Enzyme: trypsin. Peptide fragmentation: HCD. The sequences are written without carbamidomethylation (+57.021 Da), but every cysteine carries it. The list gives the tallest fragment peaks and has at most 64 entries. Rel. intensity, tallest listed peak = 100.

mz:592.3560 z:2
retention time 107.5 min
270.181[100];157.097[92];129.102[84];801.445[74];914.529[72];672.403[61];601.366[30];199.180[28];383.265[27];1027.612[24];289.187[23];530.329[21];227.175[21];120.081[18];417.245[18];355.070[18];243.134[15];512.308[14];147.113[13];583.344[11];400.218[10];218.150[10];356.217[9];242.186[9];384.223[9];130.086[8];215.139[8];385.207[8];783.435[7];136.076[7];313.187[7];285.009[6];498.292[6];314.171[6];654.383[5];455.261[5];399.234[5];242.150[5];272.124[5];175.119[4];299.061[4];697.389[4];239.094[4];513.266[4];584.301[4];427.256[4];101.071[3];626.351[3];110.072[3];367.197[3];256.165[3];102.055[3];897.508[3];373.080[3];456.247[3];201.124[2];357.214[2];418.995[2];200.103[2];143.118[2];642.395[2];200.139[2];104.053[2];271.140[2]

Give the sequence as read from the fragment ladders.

Charge 2+ and m/z 592.3560 put the neutral mass of the precursor at 1182.697 Da.

y ladder (C-terminus first), start = water + proton (19.018):
y1 147.113: +128.095 = K
y2 218.150: +71.037 = A
y3 289.187: +71.037 = A
y4 417.245: +128.058 = Q
y5 530.329: +113.084 = L/I
y6 601.366: +71.037 = A
y7 672.403: +71.037 = A
y8 801.445: +129.042 = E
y9 914.529: +113.084 = L/I
y10 1027.612: +113.083 = L/I
Gap between the last y ion and the whole peptide (MH+): 156.09 = tentatively R, or G + V, order unknown

b series, N-terminal residue first, counted from a proton (1.007):
b 157.097: +156.090 = tentatively R, or G + V, order unknown
b 270.181: +113.084 = L/I
b 383.265: +113.084 = L/I
b 512.308: +129.043 = E
b 583.344: +71.036 = A
b 654.383: +71.039 = A

The steps fix [156.090]LLEAALQAAK, where a mass stands for residues that they leave open. L is written for L/I.

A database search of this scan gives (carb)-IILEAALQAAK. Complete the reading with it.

The gap of 156.090 is (carb)-I, calculated 156.090.
Whole peptide: calculated 1182.697 Da, measured 1182.697.

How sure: 99%
Peak identities: 101.071 = imm(Q) | 102.055 = imm(E) | 129.102 = a1 | 130.086 = y1-NH3 | 147.113 = y1 | 157.097 = b1 | 199.180 = int. IL-CO | 200.103 = int. QA | 200.139 = y2-H2O | 201.124 = y2-NH3 | 215.139 = int. LE-CO | 218.150 = y2 | 227.175 = int. IL | 242.150 = int. LQ | 242.186 = a2 | 243.134 = int. LE | 256.165 = int. AAL | 270.181 = b2 | 271.140 = int. QAA | 272.124 = int. EAA | 289.187 = y3 | 313.187 = int. ALQ | 314.171 = int. LEA | 356.217 = int. ILE | 383.265 = b3 | 384.223 = int. AALQ | 385.207 = int. LEAA | 399.234 = y4-H2O | 400.218 = y4-NH3 | 417.245 = y4 | 427.256 = int. ILEA | 512.308 = b4 | 530.329 = y5 | 583.344 = b5 | 601.366 = y6 | 654.383 = b6 | 672.403 = y7 | 783.435 = y8-H2O | 801.445 = y8 | 897.508 = y9-NH3 | 914.529 = y9 | 1027.612 = y10